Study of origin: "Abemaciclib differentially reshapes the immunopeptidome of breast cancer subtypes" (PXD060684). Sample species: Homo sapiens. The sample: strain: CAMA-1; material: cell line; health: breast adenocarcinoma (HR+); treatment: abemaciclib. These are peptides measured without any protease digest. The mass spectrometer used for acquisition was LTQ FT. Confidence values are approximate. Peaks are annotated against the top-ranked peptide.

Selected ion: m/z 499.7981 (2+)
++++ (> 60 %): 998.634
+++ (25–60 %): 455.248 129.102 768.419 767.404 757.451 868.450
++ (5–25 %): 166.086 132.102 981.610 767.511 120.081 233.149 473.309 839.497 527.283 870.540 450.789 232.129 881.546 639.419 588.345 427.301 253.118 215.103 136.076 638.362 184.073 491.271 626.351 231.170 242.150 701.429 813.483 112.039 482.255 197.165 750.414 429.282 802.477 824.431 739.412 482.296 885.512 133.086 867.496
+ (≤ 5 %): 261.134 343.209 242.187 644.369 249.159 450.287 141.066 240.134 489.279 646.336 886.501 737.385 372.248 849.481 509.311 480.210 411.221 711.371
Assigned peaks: 132.102: y1, 231.170: y2, 242.150: b2, 482.255: b4-NH3, 482.296: y5-H2O, 750.414: b7-H2O, 757.451: y7, 768.419: b7, 839.497: a8, 849.481: b8-H2O, 867.496: b8, 885.512: y8
ID: IQKEPTAVL, low
Looks chimeric with: KLLGNIKNV, 2+, precursor 499.82. Ions: 232.129: y2, 242.187: b2, 473.309: y4, 639.419: b6, 644.369: y6, 767.511: b7, 870.540: y8